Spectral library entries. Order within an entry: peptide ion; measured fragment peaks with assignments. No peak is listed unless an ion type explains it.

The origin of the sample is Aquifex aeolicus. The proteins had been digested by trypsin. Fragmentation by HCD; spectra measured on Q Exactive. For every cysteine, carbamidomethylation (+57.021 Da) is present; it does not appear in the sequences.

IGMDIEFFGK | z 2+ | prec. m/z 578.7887
171.113 30 b(2)
187.107 22 y(2)-NH3
204.134 25 y(2)
351.203 38 y(3)
498.270 32 y(4)
627.312 34 y(5)
740.395 32 y(6)
855.423 52 y(7)
986.467 25 y(8)
1043.486 100 y(9)
Assignment confidence: firm, 99%

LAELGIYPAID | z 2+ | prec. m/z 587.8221
157.133 57 a(2)
185.128 61 b(2)
229.117 55 y(2)-H2O
247.129 93 y(2)
282.182 45 internal PAI
314.173 60 b(3)
332.161 70 internal YPA
371.192 32 internal AELG
415.219 100 y(4)
456.282 32 a(5)
484.274 76 b(5)
569.366 38 a(6)
578.278 81 y(5)
597.362 64 b(6)
760.428 67 b(7)
928.515 32 b(9)
Assignment confidence: firm, 98%

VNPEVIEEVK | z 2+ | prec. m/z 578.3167
186.124 15 a(2)
197.092 24 b(2)-NH3
199.108 18 internal PE-CO
214.118 30 b(2)
227.102 29 internal PE
246.181 17 y(2)
326.171 19 internal PEV
357.212 6 y(3)-H2O
439.256 6 internal PEVI
471.245 7 internal EVIE
471.761 86 y(8)(2+)
504.267 15 y(4)
568.297 5 internal PEVIE
617.352 23 y(5)
697.342 23 internal PEVIEE
716.421 41 y(6)
827.454 6 y(7)-H2O
845.466 25 y(7)
942.514 100 y(8)
Assignment confidence: firm, 99%